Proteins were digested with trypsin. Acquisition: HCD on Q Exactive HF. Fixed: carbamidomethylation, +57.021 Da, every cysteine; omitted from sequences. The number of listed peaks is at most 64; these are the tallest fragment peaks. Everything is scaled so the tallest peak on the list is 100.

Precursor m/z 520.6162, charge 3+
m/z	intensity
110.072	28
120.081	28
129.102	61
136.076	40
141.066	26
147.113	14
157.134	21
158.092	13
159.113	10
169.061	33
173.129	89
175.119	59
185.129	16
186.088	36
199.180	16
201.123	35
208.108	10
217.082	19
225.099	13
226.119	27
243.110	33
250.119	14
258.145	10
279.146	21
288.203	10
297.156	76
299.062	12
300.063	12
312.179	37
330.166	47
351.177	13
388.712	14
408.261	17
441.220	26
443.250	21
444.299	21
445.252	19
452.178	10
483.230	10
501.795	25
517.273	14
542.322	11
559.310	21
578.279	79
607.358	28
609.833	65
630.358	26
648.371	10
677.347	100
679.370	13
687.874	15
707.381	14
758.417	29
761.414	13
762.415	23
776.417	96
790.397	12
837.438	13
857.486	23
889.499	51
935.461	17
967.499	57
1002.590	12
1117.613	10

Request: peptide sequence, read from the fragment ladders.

The precursor's neutral mass is 1558.827 Da, given m/z 520.6162 and charge 3+.

y-ion ladder, read starting at the C-terminus, from H2O plus a proton (19.018):
y1 175.119: +156.101 = R
y2 312.179: +137.060 = H
y3 441.220: +129.041 = E
y4 578.279: +137.059 = H
y5 677.347: +99.068 = V
y6 776.417: +99.070 = V
y7 889.499: +113.082 = L/I
y8 1002.590: +113.091 = L/I
y9 1117.613: +115.023 = D
Last y -> MH+ (whole peptide): 442.22 = an open gap

b ions in order from the N-terminus, measured from a proton (1.007):
b2 186.088: +185.081 = a mass that would fit A + N, or G + Q
b3 243.110: +57.022 = G

From b 243.110, y 1117.613 and the neutral mass: 200.12 = a mass that would fit L/I + S, or T + V

These steps get as far as <gap 185.081>G<gap 200.12>DLLVVHEHR, leaving the gaps open. L stands for leucine or isoleucine, which have the same mass.

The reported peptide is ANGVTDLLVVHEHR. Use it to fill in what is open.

The gap of 185.081 is AN, calculated 185.080.
The gap of 200.12 is VT, calculated 200.116.
Its calculated mass is 1558.822 Da, and the precursor gives 1558.827.

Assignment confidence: 99%
Explained peaks:
- 110.072: immonium H
- 158.092: a2
- 169.061: b2-NH3
- 173.129: int. VT-CO
- 175.119: y1
- 186.088: b2
- 201.123: int. VT
- 217.082: int. TD
- 225.099: b3-H2O
- 243.110: b3
- 258.145: int. GVT
- 312.179: y2
- 330.166: int. TDL
- 388.712: y6 2+
- 441.220: y3
- 443.250: int. TDLL
- 445.252: y7 2+
- 501.795: y8 2+
- 559.310: y9 2+
- 578.279: y4
- 609.833: y10 2+
- 677.347: y5
- 679.370: y12-NH3 2+
- 687.874: y12 2+
- 776.417: y6
- 889.499: y7
- 1002.590: y8
- 1117.613: y9